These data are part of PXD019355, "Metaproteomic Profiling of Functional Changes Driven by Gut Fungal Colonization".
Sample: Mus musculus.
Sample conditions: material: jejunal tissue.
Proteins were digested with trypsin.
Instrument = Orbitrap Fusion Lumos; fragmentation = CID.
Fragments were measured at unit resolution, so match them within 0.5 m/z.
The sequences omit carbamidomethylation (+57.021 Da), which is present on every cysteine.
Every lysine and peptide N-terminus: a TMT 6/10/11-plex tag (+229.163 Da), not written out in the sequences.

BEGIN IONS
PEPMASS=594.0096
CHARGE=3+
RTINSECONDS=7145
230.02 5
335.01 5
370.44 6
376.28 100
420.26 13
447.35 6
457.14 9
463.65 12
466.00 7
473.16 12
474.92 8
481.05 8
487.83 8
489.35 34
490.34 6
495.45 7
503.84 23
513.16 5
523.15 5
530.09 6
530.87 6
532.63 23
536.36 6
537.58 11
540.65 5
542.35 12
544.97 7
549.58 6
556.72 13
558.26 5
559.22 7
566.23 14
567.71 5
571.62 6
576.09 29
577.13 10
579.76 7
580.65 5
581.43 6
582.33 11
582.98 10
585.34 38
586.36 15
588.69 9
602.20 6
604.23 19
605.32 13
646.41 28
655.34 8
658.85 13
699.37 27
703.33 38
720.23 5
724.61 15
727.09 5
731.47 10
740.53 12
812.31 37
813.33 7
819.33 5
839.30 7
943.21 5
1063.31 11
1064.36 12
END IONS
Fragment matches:
- 376.28: y1 +K
- 489.35: y2 +L
- 604.23: y3 +D
- 740.53: y10^2+
- 819.33: b5
- 474.92: b6^2+ +E
- 532.63: b7^2+ +D
- 646.41: b9^2+ +ID
- 703.33: b10^2+ +L
- 699.37: y4-H2O
- 731.47: y10-H2O^2+
- 490.34: y2 isotope
Top candidate: ALEYLEDIDLK
Probability correct: 99%
Mods: only the fixed ones
Calculated monoisotopic mass: 1779.0072 Da
Observed mass: 1779.007 Da
Termini: one end was not made by the enzyme
Order not fixed by the main ion series: L2-L5